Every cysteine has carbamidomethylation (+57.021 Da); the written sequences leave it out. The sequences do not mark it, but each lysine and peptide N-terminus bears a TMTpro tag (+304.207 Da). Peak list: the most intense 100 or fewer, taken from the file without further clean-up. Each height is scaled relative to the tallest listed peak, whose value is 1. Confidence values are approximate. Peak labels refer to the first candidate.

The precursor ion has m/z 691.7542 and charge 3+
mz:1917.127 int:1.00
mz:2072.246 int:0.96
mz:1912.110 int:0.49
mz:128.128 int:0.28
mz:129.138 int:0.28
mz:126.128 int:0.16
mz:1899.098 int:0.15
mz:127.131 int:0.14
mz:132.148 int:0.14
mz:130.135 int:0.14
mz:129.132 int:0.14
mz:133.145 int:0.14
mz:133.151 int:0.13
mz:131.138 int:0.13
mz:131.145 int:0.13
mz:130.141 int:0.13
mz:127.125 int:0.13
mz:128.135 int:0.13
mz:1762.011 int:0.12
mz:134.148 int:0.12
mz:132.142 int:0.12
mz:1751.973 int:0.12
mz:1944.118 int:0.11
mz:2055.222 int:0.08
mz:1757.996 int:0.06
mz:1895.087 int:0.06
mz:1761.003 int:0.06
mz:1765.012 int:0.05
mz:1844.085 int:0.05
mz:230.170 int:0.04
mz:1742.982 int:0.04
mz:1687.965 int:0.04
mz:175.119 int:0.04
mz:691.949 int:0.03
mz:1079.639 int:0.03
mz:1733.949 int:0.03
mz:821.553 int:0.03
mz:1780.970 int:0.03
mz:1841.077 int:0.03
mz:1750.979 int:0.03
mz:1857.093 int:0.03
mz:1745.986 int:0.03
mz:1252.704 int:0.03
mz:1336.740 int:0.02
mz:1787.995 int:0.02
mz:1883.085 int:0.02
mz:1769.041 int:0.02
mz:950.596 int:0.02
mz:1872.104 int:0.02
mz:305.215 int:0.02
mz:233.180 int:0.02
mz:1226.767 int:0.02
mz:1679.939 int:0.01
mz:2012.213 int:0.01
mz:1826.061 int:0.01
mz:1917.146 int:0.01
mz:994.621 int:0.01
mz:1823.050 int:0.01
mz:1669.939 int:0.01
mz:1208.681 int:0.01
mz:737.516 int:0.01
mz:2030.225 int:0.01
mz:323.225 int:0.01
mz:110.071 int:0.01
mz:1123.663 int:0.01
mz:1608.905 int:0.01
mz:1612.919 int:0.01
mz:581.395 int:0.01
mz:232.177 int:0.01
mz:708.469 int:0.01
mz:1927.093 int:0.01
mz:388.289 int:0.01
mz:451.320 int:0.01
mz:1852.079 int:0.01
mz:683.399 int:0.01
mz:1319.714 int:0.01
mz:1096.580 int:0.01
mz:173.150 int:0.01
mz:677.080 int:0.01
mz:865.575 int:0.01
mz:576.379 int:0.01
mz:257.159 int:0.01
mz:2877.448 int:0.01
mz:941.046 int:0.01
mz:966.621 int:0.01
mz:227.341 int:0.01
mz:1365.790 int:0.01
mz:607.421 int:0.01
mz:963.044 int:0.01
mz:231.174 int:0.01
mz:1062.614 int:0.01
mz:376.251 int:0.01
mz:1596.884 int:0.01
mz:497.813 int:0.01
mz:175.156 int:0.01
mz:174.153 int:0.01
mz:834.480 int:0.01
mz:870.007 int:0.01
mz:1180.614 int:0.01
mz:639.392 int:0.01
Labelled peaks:
- y1 +R, 175.119
- y2 +K, 607.421
- y3 +T, 708.469
- y4 +L, 821.553
- y5 +E, 950.596
- y6 +E, 1079.639
- y7 +E, 1208.681
- y8 +Q, 1336.740
- b1 +K, 737.516
- b2 +Q, 865.575
- b3 +E, 994.621
- b3++, 497.813
- b4 +E, 1123.663
- b5 +E, 1252.704
- b6 +L, 1365.790
- b6++, 683.399
- y6-NH3, 1062.614
- y8-NH3, 1319.714
- a3, 966.621
- cleaved tag, 305.215
- reporter, 126.128
- reporter, 127.125
- reporter, 127.131
- reporter, 128.128
- reporter, 128.135
- reporter, 129.132
- reporter, 129.138
- reporter, 130.135
- reporter, 130.141
- reporter, 131.138
- reporter, 131.145
- reporter, 132.142
- reporter, 132.148
- reporter, 133.145
- reporter, 133.151
- reporter, 134.148
Best hit: KQEEELTKR
Probability: 90%
Chemical formula: C72[13C]21H160N18[15N]6O27; Calculated mass: 2072.2411 Da; Share of listed intensity explained: 41%; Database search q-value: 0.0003; Measured neutral mass: 2072.241 Da; Order taken from the database: none

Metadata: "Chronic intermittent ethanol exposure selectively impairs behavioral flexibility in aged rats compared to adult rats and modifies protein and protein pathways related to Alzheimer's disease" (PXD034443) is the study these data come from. The biological material was derived from Rattus norvegicus. Conditions of this sample: material: hippocampus; time: young adult (8 weeks old at start); tmt mix: ethanol gavage and water gavage rats; fraction: 4. Enzyme: trypsin. Recorded on Q Exactive HF.